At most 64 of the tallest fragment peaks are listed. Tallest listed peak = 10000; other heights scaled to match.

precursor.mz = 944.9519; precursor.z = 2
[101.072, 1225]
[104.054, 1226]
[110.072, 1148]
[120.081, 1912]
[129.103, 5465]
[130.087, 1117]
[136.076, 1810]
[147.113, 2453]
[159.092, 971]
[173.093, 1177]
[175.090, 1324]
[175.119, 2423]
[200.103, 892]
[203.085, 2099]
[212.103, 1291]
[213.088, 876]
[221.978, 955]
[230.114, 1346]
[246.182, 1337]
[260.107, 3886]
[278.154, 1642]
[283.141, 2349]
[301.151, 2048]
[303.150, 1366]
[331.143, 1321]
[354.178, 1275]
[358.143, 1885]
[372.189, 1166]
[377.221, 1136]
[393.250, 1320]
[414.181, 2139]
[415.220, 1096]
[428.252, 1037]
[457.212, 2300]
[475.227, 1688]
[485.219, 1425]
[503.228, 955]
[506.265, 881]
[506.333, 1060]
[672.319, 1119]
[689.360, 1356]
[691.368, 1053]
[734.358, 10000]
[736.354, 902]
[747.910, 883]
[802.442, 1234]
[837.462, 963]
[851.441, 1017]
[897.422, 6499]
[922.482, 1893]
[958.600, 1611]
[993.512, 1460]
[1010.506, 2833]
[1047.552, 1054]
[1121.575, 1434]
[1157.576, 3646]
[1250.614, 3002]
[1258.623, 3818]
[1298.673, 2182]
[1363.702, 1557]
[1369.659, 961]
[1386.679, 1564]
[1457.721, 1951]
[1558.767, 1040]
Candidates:
* MAGATAQTFIYPMEVMK (confidence 0.99)
Elemental formula: C84H133N19O24S3
Monoisotopic mass: 1887.8933 Da
From protein: Mitochondrial adenyl nucleotide antiporter SLC25A24 (SLC25A24, Q6NUK1)
Residues: 297-313
Precursor neutral mass: 1887.889 Da
Order taken from the database: M1-A2, P12-M13
Peak labels:
[101.072, 1225] "Imm-Q"
[104.054, 1226] "Imm-M"
[110.072, 1148] "none"
[120.081, 1912] "Imm-F"
[129.103, 5465] "y1-H2O"
[130.087, 1117] "y1-NH3"
[136.076, 1810] "Imm-Y"
[147.113, 2453] "y1"
[159.092, 971] "none"
[173.093, 1177] "internal AT"
[175.090, 1324] "a2"
[175.119, 2423] "none"
[200.103, 892] "internal AQ"
[203.085, 2099] "b2"
[212.103, 1291] "internal QT-H2O"
[213.088, 876] "none"
[221.978, 955] "none"
[230.114, 1346] "internal QT"
[246.182, 1337] "none"
[260.107, 3886] "b3"
[278.154, 1642] "y2"
[283.141, 2349] "internal TAQ-H2O"
[301.151, 2048] "internal TAQ"
[303.150, 1366] "a4"
[331.143, 1321] "b4"
[354.178, 1275] "none"
[358.143, 1885] "internal PME"
[372.189, 1166] "internal ATAQ"
[377.221, 1136] "y3"
[393.250, 1320] "none"
[414.181, 2139] "b5-H2O"
[415.220, 1096] "none"
[428.252, 1037] "none"
[457.212, 2300] "internal PMEV"
[475.227, 1688] "none"
[485.219, 1425] "b6-H2O"
[503.228, 955] "b6"
[506.265, 881] "y4"
[506.333, 1060] "none"
[672.319, 1119] "none"
[689.360, 1356] "none"
[691.368, 1053] "none"
[734.358, 10000] "y6"
[736.354, 902] "none"
[747.910, 883] "none"
[802.442, 1234] "none"
[837.462, 963] "none"
[851.441, 1017] "none"
[897.422, 6499] "y7"
[922.482, 1893] "none"
[958.600, 1611] "none"
[993.512, 1460] "none"
[1010.506, 2833] "y8"
[1047.552, 1054] "none"
[1121.575, 1434] "none"
[1157.576, 3646] "y9"
[1250.614, 3002] "none"
[1258.623, 3818] "y10"
[1298.673, 2182] "none"
[1363.702, 1557] "none"
[1369.659, 961] "y11-NH3"
[1386.679, 1564] "y11"
[1457.721, 1951] "y12"
[1558.767, 1040] "y13"

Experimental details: Taxonomy: Homo sapiens. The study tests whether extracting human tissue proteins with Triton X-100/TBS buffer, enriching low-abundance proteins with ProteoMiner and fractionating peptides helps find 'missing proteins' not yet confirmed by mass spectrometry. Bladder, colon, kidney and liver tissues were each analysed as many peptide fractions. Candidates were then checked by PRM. The sample: material: bladder tissue; method: LC-MS/MS, Q Exactive HF. For these spectra the fragmentation method was HCD.